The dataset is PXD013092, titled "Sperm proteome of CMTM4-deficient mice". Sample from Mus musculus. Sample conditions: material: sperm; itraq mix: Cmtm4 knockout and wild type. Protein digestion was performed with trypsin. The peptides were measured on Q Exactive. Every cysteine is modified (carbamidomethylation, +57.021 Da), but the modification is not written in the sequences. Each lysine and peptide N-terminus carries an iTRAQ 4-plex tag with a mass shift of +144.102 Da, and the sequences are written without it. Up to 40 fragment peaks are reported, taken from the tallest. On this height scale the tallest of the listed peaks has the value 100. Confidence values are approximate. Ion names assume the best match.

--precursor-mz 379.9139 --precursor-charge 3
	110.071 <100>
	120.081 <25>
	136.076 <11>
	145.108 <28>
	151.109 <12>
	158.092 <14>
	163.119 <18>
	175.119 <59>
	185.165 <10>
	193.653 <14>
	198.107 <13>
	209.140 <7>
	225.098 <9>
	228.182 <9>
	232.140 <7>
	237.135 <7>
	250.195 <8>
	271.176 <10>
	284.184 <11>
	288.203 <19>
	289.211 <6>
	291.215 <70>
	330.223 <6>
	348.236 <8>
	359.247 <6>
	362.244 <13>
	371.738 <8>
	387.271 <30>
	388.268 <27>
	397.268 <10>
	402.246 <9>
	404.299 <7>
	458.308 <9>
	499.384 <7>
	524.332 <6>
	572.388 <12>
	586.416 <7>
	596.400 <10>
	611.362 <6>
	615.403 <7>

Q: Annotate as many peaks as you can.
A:
immonium H	110.07
y1	175.12
y3	387.27
tag ion	145.11
y2	288.20
y1-NH3	158.09
b1++	151.11
b2-NH3	397.27
y2-NH3	271.18
b4-H2O	596.40
internal SH	225.10
internal HV-CO	209.14
a3	499.38
internal HV	237.14
y5	611.36
y4	524.33

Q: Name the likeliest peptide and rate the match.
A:
#1 RLISHVIR (prob. 0.99)